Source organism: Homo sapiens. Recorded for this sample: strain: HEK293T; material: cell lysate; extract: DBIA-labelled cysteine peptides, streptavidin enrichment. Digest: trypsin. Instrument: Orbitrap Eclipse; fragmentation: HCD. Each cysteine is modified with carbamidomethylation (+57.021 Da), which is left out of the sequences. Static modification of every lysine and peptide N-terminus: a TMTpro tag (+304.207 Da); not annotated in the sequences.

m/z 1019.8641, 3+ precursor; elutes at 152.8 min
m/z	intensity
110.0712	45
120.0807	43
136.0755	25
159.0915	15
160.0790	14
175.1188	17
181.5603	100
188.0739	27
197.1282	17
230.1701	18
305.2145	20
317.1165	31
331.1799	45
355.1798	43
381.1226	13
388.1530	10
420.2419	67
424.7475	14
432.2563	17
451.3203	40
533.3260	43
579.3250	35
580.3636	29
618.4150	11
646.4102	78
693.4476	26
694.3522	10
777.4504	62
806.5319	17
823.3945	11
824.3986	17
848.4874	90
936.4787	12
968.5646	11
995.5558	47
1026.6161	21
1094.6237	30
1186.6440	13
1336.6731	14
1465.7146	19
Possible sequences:
#1 DLLMAFVYFDQSHCGYLLEK, probability 99%
Modified residues: only the fixed ones
Calculated mass: 3056.5637 Da
Precursor mass error: +2.2 ppm
Matched intensity: 60%
Cleavages seen: 13 of 19
Precursor neutral mass: 3056.570 Da
Peak annotations: {"imm. H": 110.0712, "imm. F": 120.0807, "imm. Y": 136.0755, "cleaved tag": 305.2145, "internal CGY": 381.1226, "b1": 420.2419, "y1": 451.3203, "b2": 533.3260, "y2": 580.3636, "a3": 618.4150, "b3": 646.4102, "y3": 693.4476, "b4": 777.4504, "y4": 806.5319, "b5": 848.4874, "b13(2+)": 936.4787, "b6": 995.5558, "y6": 1026.6161, "b7": 1094.6237, "y7": 1186.6440}